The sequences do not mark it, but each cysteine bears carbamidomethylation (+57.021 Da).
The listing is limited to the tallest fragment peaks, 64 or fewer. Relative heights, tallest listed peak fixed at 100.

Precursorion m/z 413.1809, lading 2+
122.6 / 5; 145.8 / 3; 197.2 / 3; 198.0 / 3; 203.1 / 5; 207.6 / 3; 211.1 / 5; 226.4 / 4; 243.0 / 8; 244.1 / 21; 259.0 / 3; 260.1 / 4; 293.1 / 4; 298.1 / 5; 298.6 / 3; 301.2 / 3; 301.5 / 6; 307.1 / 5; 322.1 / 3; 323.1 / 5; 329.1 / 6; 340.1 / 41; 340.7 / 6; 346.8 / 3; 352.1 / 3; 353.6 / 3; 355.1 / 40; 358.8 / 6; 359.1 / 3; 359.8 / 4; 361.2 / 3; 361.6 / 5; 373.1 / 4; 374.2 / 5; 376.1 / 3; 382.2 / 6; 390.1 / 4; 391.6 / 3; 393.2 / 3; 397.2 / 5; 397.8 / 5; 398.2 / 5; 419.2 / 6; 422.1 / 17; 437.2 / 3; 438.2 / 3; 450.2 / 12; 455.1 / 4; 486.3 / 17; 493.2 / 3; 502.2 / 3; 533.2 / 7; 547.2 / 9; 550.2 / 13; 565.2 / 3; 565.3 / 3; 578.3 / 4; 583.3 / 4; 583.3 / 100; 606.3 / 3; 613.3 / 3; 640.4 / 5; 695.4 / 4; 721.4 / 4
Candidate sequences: no peptide assigned

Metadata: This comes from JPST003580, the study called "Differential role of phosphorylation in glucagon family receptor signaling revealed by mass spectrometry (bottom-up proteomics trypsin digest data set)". The origin of the sample is Homo sapiens. Recorded for this sample: strain: FreeStyle 293-F; material: cells; treatment: vehicle (DMSO); time: 10 min. Protease used: trypsin. Fragments were measured at unit resolution, so match them within 0.5 m/z.